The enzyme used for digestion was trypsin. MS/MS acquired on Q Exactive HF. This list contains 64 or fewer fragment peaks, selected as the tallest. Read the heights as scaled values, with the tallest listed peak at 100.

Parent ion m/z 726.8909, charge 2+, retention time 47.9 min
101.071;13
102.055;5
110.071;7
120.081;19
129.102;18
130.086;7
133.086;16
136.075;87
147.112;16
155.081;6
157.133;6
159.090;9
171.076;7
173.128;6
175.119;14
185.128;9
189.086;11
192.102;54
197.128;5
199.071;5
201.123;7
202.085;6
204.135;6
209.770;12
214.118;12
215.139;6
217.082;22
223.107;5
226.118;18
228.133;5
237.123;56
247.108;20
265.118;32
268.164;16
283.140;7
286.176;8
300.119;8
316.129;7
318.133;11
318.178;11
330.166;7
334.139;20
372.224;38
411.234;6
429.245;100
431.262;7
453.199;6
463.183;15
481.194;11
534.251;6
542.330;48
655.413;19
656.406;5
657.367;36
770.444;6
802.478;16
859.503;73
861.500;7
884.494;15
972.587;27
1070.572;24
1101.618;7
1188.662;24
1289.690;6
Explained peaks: 147.112 y1 | 372.224 y3 | 429.245 y4 | 542.330 y5 | 655.413 y6 | 802.478 y7 | 859.503 y8 | 972.587 y9 | 1188.662 y11 | 265.118 b2 | 481.194 b4 | 129.102 y1-H2O | 130.086 y1-NH3 | 411.234 y4-H2O | 247.108 b2-H2O | 334.139 b3-H2O | 463.183 b4-H2O | 237.123 a2 | 453.199 a4 | 155.081 int. GP | 171.076 int. TS-H2O | 189.086 int. TS | 199.071 int. SE-H2O | 217.082 int. SE | 226.118 int. PQ | 268.164 int. IGP | 283.140 int. GPQ | 318.178 int. IGF | 330.166 int. SEI | 431.262 int. IGFI | 101.071 immonium Q | 102.055 immonium E | 120.081 immonium F | 136.075 immonium Y
Peptide: YTSEIGFIIGPQK
Estimated probability: 99%
Mods: none; Mass error: +0.8 ppm; Bonds covered: 9 of 12; Neutral mass: 1451.767 Da